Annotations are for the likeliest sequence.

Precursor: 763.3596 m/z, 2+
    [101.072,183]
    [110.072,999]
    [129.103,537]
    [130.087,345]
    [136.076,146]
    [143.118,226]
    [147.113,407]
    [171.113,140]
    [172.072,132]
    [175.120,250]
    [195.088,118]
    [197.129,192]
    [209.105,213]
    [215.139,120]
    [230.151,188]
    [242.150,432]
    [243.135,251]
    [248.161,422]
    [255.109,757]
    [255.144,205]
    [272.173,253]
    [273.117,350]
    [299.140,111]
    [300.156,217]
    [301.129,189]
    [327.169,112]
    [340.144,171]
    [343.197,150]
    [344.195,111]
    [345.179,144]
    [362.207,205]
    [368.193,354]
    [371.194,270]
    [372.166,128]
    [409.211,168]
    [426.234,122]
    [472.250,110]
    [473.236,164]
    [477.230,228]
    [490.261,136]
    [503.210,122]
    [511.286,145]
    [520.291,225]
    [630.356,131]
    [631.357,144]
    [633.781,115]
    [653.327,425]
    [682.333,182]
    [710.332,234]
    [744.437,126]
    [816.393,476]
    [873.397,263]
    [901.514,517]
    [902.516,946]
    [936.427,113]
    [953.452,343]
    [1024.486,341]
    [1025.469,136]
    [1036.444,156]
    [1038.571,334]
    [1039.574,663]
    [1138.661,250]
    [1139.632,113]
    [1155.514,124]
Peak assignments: y(1) +K (147.11); y(2) +T (248.16); y(3) +N (362.21); y(4) +Q (490.26); y(5) +Y (653.33); y(6) +Y (816.39); y(7) +H (953.45); y(7)^2+ (477.23); y(8) +A (1024.49); y(9) +M (1155.51); b(3) +AGL (242.15); b(4) +E (371.19); b(7) +MAH (710.33); b(8) +Y (873.40); b(9) +Y (1036.44); y(1)-18 (129.10); y(1)-17 (130.09); y(2)-18 (230.15); y(3)-18 (344.20); y(3)-17 (345.18); y(4)-18 (472.25); y(4)-17 (473.24); y(7)-17 (936.43); y(10)-18^2+ (633.78); a(2) (101.07); a(4) (343.20); a(7) (682.33); internal GL-28 (143.12); internal GL (171.11); internal AH (209.11); internal LE-28 (215.14); internal LE (243.14); internal GLE (300.16); internal HY (301.13); internal MAH (340.14); internal AHY (372.17); internal MAHY (503.21); H immonium (110.07); Y immonium (136.08)
Call: AGLEMAHYYQNTK
Assignment confidence: high
Modifications: none | Formula: C67H100N18O21S | Calculated mass: 1524.7031 Da | Matched intensity: 59% | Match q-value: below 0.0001 | Source protein: Glucosamine 6-phosphate N-acetyltransferase (NCU01902, Q7SHA4) | Position in protein: 162-174

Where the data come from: Sampled organism(s): Neurospora crassa. Recorded for this sample: strain: FGSC 2489; genotype: wild type; medium: Vogel's salts, pre-grown on 2% sucrose; treatment: D-xylose; dose: 2 mM; time: 2 minute. Digest: trypsin. Acquired on Q Exactive.